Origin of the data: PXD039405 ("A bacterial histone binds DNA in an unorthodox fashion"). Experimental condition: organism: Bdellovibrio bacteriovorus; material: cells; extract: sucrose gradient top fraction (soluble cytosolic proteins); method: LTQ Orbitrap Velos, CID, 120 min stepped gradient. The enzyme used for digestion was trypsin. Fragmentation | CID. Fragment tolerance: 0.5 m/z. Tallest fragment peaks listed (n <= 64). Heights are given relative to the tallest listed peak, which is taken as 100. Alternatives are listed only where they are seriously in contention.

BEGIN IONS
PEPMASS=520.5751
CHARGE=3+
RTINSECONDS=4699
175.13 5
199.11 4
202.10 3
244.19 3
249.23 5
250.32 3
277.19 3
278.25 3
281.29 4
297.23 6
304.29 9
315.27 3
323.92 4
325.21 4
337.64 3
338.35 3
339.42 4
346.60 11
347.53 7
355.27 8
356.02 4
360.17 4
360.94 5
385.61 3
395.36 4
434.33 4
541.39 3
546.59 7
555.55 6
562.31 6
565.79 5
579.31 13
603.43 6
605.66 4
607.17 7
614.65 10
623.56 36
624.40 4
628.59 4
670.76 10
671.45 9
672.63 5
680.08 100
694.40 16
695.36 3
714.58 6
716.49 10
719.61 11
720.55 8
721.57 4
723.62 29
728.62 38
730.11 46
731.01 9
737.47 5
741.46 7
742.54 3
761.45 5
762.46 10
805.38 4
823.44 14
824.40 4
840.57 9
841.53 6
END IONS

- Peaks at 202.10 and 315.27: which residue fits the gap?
  The gap amounts to 113.17; the matching residue is leucine or isoleucine (L/I) at residue mass 113.08.

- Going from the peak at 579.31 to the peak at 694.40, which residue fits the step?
  The distance between the peaks is 115.09, which fits the residue mass of aspartate (D), 115.03.

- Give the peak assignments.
  175.13 y1, 304.29 y2, 579.31 y4, 694.40 y5, 823.44 y6, 623.56 y10^2, 680.08 y11^2, 723.62 y12^2, 202.10 b2, 315.27 b3, 737.47 b7, 297.23 b3-H2O, 695.36 y5 13C, 824.40 y6 13C

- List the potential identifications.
  NSIDHGIEDQFER
Confidence: near certain, 99%

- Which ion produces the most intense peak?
  Ion: y11^2. m/z: 680.08. Corresponds to the last 11 residues (IDHGIEDQFER), charge 2+.

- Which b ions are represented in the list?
  b2, b3 and b7.

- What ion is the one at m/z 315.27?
  mz=315.27; ion=b3; description=the first 3 residues (NSI), charge 1+

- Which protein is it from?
  histidine kinase (AZI85_04490, A0A150WIN6, Bdellovibrio bacteriovorus), residues 301 to 313; number of other genes with the same peptide: 3.